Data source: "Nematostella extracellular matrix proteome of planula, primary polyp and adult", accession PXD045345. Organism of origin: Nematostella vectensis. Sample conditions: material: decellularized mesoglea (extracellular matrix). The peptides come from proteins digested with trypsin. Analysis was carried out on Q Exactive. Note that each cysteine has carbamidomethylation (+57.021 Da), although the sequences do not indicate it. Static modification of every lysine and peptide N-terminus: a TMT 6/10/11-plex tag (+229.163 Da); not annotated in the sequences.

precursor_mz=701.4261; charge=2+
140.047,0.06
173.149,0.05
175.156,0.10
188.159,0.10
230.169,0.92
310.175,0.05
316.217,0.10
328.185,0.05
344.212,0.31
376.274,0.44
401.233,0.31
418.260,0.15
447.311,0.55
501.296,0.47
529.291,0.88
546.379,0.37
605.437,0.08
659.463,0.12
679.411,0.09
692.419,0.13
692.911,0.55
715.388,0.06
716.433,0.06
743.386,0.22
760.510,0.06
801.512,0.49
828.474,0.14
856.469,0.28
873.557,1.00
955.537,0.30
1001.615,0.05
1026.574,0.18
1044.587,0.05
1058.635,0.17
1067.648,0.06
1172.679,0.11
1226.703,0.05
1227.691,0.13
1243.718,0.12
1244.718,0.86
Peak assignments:
- y_1, 376.274
- y_2, 447.311
- y_3, 546.379
- y_4, 659.463
- y_5, 760.510
- y_6, 873.557
- y_7, 1001.615
- y_8, 1058.635
- b_1, 344.212
- b_2, 401.233
- b_3, 529.291
- b_5, 743.386
- b_6, 856.469
- b_7, 955.537
- b_8, 1026.574
- a_1, 316.217
- a_3, 501.296
- a_5, 715.388
- a_6, 828.474
- precursor-H2O++, 692.419
- precursor-NH3++, 692.911
- int(P[Oxidation]TI-H2O), 310.175
- int(P[Oxidation]TI), 328.185
- cleaved tag, 230.169
Hits:
  NGQP[Oxidation]TIVAK | 0.90
Modifications: oxidation on P4
Chemical formula: C56[13C]8H110N14[15N]2O18
Calculated mass: 1400.8393 Da
Backbone bonds with an ion: 8 of 8
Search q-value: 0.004
Protein: Metalloendopeptidase (NEMVEDRAFT_v1g124608, A7SNB7)
Location: 131-139
Precursor neutral mass: 1400.838 Da